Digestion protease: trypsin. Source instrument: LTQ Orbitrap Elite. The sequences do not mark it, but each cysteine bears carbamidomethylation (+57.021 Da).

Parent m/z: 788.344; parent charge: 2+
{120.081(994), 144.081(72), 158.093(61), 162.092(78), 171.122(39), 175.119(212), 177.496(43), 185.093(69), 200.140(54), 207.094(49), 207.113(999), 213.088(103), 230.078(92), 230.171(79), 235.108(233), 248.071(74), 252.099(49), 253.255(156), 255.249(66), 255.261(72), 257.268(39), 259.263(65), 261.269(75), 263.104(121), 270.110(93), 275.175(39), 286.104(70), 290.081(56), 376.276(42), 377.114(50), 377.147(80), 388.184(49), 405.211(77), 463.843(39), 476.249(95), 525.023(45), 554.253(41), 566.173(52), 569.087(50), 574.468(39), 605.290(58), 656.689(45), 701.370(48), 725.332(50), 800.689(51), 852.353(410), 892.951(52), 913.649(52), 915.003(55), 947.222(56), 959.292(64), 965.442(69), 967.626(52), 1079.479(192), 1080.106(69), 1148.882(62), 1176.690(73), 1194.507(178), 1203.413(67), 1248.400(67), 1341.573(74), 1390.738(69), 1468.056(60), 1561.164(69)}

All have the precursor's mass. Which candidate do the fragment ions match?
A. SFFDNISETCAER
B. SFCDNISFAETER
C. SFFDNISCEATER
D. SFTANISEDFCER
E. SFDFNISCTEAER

C, namely SFFDNISCEATER.

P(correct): 0.99
What each peak is: {"175.119": "y1", "405.211": "y3", "476.249": "y4", "605.290": "y5", "852.353": "y7", "965.442": "y8", "1079.479": "y9", "1194.507": "y10", "1341.573": "y11", "235.108": "b2", "158.093": "y1-17", "388.184": "y3-17", "207.113": "a2", "230.078": "DN internal", "248.071": "SC internal", "263.104": "FD internal", "290.081": "CE internal", "377.114": "SCE internal", "377.147": "FDN internal", "120.081": "imm F"}